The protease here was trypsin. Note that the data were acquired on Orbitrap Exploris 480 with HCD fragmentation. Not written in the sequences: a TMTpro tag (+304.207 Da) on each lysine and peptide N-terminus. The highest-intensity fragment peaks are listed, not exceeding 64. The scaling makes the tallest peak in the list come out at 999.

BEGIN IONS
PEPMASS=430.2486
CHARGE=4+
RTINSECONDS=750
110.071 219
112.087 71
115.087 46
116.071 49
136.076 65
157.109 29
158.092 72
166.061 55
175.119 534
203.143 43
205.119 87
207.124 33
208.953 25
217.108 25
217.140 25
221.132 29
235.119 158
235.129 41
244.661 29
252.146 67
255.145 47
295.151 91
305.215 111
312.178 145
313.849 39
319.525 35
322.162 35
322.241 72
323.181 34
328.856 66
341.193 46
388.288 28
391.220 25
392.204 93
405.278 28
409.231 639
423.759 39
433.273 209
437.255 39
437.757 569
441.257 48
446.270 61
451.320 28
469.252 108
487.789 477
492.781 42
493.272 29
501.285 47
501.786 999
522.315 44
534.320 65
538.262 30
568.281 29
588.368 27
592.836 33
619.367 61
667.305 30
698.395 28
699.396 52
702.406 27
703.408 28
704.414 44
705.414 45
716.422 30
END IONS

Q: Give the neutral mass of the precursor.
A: 1716.965 Da; that is (m/z − 1.00728) times 4.

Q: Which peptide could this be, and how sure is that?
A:
1. QTPSRQPPLPHR (confident)

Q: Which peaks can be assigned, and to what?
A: y1 175.119, y2 312.178, y3 409.231, y3²⁺ 205.119, y4 522.315, y5 619.367, y6 716.422, y10²⁺ 592.836, b1 433.273, b2 534.320, b5²⁺ 437.757, b6²⁺ 501.786, y1-H2O 157.109, y1-NH3 158.092, y2-NH3 295.151, y3-H2O 391.220, y3-NH3 392.204, y6-NH3 699.396, b6-H2O²⁺ 492.781, b6-NH3²⁺ 493.272, a1 405.278, int PH-CO 207.124, int PH 235.119, int PSR-H2O 323.181, int PSR 341.193, int PSRQ 469.252, immonium H 110.071, immonium R-NH3 112.087, cleaved tag 305.215

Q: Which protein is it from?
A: KH domain-containing, RNA-binding, signal transduction-associated protein 1 (KHDRBS1, Q07666), residues 32 to 43.